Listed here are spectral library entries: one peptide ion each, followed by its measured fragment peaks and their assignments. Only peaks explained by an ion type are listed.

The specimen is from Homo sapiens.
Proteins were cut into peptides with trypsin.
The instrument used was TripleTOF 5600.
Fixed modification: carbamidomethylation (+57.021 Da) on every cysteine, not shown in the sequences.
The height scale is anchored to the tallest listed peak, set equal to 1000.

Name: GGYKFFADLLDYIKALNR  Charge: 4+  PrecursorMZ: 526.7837
999.4793 [352] (b9)
992.5347 [425] (y8)
877.5220 [118] (y7)
776.4202 [117] (y13^2+)
714.4685 [367] (y6)
702.9030 [441] (y12^2+)
700.3463 [527] (b6)
667.3723 [527] (y11^2+)
609.8672 [410] (y10^2+)
601.3698 [1000] (y5)
553.3226 [766] (y9^2+)
535.2679 [235] (b5-H2O)
496.7753 [729] (y8^2+)
473.2777 [468] (y4)
406.2160 [133] (b4)
392.1794 [117] (int. LDY)
350.6826 [118] (b6^2+)
175.1160 [117] (y1)
136.0735 [292] (immonium Y)
120.0774 [118] (immonium F)
86.0962 [293] (immonium L/I)
Probability: 99%

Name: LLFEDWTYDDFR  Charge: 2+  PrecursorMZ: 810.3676
1393.5942 [421] (y10)
1246.4795 [911] (y9)
1117.4648 [513] (y8)
1002.4329 [721] (y7)
816.3538 [519] (y6)
698.2848 [208] (y5-NH3)
437.2116 [392] (y3)
392.1468 [211] (int. FED)
322.1869 [1000] (y2)
175.1178 [211] (y1)
159.0912 [238] (immonium W)
136.0740 [243] (immonium Y)
120.0785 [816] (immonium F)
86.0972 [573] (immonium L/I)
84.0458 [165] (immonium E-H2O)
Probability: 99%